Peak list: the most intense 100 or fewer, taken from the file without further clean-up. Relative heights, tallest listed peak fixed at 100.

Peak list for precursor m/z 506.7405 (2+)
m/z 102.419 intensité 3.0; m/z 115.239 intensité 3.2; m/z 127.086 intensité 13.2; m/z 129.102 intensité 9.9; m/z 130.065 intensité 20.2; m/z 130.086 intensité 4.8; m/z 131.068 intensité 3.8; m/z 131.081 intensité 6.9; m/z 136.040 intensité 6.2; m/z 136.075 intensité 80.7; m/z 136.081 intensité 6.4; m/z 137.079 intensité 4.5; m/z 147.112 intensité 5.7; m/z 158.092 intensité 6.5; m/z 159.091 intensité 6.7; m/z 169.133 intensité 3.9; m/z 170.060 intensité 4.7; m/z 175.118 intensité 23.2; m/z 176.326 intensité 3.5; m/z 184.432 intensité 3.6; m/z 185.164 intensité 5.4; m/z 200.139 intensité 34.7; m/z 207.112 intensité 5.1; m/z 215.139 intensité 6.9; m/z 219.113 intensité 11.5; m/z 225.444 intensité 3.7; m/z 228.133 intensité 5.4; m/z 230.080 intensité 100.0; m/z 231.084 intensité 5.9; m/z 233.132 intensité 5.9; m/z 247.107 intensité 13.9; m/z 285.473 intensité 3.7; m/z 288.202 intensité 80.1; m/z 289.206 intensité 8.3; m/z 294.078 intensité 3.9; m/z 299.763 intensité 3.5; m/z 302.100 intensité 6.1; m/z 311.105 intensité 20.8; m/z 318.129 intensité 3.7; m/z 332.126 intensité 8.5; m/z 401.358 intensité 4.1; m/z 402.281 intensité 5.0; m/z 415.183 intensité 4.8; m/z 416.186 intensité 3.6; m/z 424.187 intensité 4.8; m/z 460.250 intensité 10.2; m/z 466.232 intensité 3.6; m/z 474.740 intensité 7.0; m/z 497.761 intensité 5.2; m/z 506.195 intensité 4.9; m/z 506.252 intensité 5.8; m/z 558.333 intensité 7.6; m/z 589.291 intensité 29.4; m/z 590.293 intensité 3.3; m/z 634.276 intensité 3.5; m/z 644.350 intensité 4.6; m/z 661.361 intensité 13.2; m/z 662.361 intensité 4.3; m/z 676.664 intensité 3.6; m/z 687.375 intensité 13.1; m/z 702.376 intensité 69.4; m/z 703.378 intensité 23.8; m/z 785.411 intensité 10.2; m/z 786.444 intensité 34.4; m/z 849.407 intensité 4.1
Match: YM[Oxidation]IEGDLR (confidence 0.99)
Chemical formula: C43H69N11O15S
Calculated mass: 1011.4695 Da
Error: -3.0 ppm
From protein: Small ribosomal subunit protein uS13c (RPS13, P42732)
Measured neutral mass: 1011.466 Da
Stretches of unproven order: G5-D6
Peak labels: imm(Y) (136.08) | imm(Y) 13C (137.08) | y1-NH3 (158.09) | y1 (175.12) | b2-CH4SO (247.11) | y2 (288.20) | y2 13C (289.21) | internal-EGD (302.10) | b2 (311.11) | internal-IEGD (415.18) | b3 (424.19) | y4 (460.25) | precursor-CH4SO^2 (474.74) | y5 (589.29) | y5 13C (590.29) | y6 (702.38) | y6 13C (703.38) | y7-CH4SO (785.41) | y7 (849.41)

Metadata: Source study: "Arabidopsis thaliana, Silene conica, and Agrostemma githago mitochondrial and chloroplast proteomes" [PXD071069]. Experimental condition: organism: Arabidopsis thaliana; strain: Col-0; material: purified chloroplasts from rosette leaves; time: about 9 weeks after sowing; medium: potting mix, short day (10 h light); extract: PreOmics iST lysis, S-trap tryptic digest. Peptides were produced with trypsin as the protease. Mass spectrometer: Q Exactive HF. Fragmentation method: HCD.